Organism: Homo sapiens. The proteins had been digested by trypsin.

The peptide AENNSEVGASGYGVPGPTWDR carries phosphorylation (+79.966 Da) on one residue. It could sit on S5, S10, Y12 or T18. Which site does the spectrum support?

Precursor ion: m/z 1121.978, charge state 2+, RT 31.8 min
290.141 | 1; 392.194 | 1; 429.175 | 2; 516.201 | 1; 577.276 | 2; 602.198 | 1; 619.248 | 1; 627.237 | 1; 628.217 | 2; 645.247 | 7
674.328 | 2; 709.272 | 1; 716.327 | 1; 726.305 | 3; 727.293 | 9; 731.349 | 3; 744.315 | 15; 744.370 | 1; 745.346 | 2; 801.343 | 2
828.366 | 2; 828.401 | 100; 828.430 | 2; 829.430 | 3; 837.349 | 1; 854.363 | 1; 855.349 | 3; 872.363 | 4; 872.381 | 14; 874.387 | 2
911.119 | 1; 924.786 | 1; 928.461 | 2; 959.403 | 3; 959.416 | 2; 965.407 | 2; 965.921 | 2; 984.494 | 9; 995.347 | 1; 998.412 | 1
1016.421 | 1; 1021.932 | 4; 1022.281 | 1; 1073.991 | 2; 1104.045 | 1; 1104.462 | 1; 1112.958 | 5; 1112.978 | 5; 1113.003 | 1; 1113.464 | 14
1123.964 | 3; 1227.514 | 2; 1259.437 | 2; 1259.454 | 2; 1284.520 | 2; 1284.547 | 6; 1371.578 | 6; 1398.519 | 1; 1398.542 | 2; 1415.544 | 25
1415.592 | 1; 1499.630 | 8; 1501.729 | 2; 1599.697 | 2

b10 at 959.403, y10 at 1227.514 and y11 at 1284.547: consistent with Y12, not with S10. The signal assigned to y7 at 828.401, y9 at 984.494 and b14 at 1415.544 is compatible with Y12 and not with T18. A modification at Y12 accounts for b7 at 744.315, b9 at 872.381 and y14 at 1499.630, whereas one at S5 does not. The site is Y12, and the peptide is written AENNSEVGASGY[+79.9663]GVPGPTWDR.

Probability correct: 99%
Annotation:
y2 290.141
y4 577.276
y5 674.328
y6 731.349
y7 828.401
y9 984.494
y10 1227.514
y11 1284.547
y12 1371.578
y14 1499.630
y19++ 1021.932
b4 429.175
b5 516.201
b6 645.247
b7 744.315
b8 801.343
b9 872.381
b10 959.403
b11 1016.421
b12 1259.454
b14 1415.544
b6-H2O 627.237
b6-NH3 628.217
b7-H2O 726.305
b7-NH3 727.293
b9-H2O 854.363
b9-NH3 855.349
b11-H2O 998.412
b14-NH3 1398.519
precursor-H2O++ 1112.978
precursor-NH3++ 1113.464